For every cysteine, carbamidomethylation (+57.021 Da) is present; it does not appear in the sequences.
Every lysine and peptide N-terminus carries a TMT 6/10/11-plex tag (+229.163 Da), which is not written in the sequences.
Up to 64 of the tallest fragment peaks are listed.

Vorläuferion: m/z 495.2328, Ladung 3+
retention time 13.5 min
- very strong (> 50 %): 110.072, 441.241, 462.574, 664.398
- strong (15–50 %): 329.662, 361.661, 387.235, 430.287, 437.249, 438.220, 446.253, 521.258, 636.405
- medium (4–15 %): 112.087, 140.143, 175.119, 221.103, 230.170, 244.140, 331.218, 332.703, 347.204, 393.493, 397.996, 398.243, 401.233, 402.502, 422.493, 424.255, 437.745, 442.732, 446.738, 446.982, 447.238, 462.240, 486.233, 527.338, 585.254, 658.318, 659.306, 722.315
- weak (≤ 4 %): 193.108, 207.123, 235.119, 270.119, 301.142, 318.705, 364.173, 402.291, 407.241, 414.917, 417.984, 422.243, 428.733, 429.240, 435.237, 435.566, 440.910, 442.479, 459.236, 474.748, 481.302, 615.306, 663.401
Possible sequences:
  TVPHHM[+15.9949]GHS[+79.9663]R [0.99]
Mods: oxidation on M6 and phosphorylation on S9 | Formula: C56[13C]4H96N20[15N]O19PS | Error: +0.8 ppm | Backbone bonds with an ion: 7 of 9 | From protein: Selenocysteine insertion sequence-binding protein 2-like (Secisbp2l, Q6A098) | Protein positions: 834-843 | Neutral mass: 1482.677 Da
Labelled peaks:
mz,ion
110.072,immonium H
112.087,immonium R-NH3
175.119,y1
207.123,int PH-CO
230.170,whole tag
235.119,int PH
244.140,y2-H3PO4
331.218,b1
332.703,b4²⁺
361.661,y6-H3PO4²⁺
401.233,b5²⁺
402.291,a2
430.287,b2
438.220,y4-H3PO4
462.574,p-H3PO4³⁺
474.748,b6²⁺
527.338,b3
585.254,y5-H3PO4
636.405,a4
664.398,b4
722.315,y6-H3PO4

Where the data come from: Organism(s): Mus musculus. The study maps protein phosphorylation in mouse liver at day 5 after partial hepatectomy, the termination phase of liver regeneration. It compares this with control liver. Samples were TMT-labelled and pooled, fractionated by high-pH reverse-phase chromatography, and phosphopeptides were enriched before LC-MS/MS. Conditions of this sample: material: liver; extract: phosphopeptides (IMAC enrichment). The protein sample was treated with trypsin for digestion. MS/MS on Q Exactive Plus, fragmentation by HCD.